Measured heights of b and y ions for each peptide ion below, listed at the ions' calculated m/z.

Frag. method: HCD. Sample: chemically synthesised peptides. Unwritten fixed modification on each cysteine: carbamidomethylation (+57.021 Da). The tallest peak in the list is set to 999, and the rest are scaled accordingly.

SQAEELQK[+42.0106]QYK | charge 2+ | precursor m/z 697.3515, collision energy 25
• 147.113/100 [y1]
• 216.098/789 [b2]
• 287.135/300 [b3]
• 310.176/160 [y2]
• 416.178/150 [b4]
• 438.235/130 [y3]
• 489.766/20 [y7^2+]
• 545.220/100 [b5]
• 589.806/100 [y9^2+]
• 608.340/280 [y4]
• 653.836/30 [y10^2+]
• 658.304/90 [b6]
• 736.399/360 [y5]
• 786.363/40 [b7]
• 849.483/340 [y6]
• 956.468/60 [b8]
• 978.525/420 [y7]
• 1084.527/40 [b9]
• 1107.568/460 [y8]
• 1178.605/999 [y9]
• 1247.590/50 [b10]

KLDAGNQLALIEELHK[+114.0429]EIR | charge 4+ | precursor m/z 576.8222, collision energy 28
• 175.119/40 [y1]
• 288.203/30 [y2]
• 300.161/60 [b6^2+]
• 357.213/20 [b3]
• 364.190/140 [b7^2+]
• 398.725/30 [y5^2+]
• 417.246/20 [y3]
• 420.732/70 [b8^2+]
• 427.570/10 [y9^3+]
• 428.250/40 [b4]
• 456.251/30 [b9^2+]
• 465.265/30 [y10^3+]
• 485.272/50 [b5]
• 488.944/20 [y11^3+]
• 519.788/40 [y7^2+]
• 569.335/20 [b11^2+]
• 584.309/210 [y8^2+]
• 599.315/70 [b6]
• 640.852/440 [y9^2+]
• 659.383/70 [y4]
• 697.394/619 [y10^2+]
• 727.373/410 [b7]
• 732.912/999 [y11^2+]
• 789.454/170 [y12^2+]
• 796.442/70 [y5]
• 840.457/80 [b8]
• 909.526/40 [y6]
• 910.505/20 [y14^2+]
• 911.495/90 [b9]
• 1024.579/20 [b10]
• 1038.569/40 [y7]
• 1167.612/30 [y8]